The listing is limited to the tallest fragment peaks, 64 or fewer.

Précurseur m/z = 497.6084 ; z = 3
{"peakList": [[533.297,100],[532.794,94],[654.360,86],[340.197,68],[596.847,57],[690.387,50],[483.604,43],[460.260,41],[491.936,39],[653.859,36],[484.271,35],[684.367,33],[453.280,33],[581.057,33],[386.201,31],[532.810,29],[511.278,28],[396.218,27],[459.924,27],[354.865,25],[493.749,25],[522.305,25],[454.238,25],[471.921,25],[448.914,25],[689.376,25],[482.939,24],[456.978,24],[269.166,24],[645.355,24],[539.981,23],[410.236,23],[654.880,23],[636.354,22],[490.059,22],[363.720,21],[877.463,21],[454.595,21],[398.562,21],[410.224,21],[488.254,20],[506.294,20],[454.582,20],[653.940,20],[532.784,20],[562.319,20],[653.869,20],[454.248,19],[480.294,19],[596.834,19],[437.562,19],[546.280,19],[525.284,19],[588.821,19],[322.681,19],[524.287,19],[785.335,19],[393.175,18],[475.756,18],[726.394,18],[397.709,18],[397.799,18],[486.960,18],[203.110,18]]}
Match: (ac)-AANKPKGQNSLALH (99%)
Chemical formula: C64H107N21O20; Intensity explained: 43%; Bond coverage: 9 of 13; Protein: Ras-related protein Ral-A (Rala, P63321); Species: Mus musculus
Peaks accounted for: y2 269.166; y3 340.197; b8-H2O++ 410.224; y4 453.280; y13+++ 459.924; y13+++ 13C 460.260; y9-NH3++ 475.756; y9++ 484.271; p-NH3+++ 491.936; y5-H2O 522.305; b5 524.287; int(PKGQN) 525.284; y10++ 532.794; y10++ 13C 533.297; y11++ 596.847; y6-H2O 636.354; y12-NH3++ 645.355; y12++ 653.869; y6 654.360; y13++ 689.376

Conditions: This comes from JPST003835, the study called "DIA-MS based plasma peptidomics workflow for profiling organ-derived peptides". The sample was obtained from Mus musculus. Sample conditions: material: hippocampus; extract: endogenous peptide extract. No protease was used to prepare these peptides. Source instrument: timsTOF HT.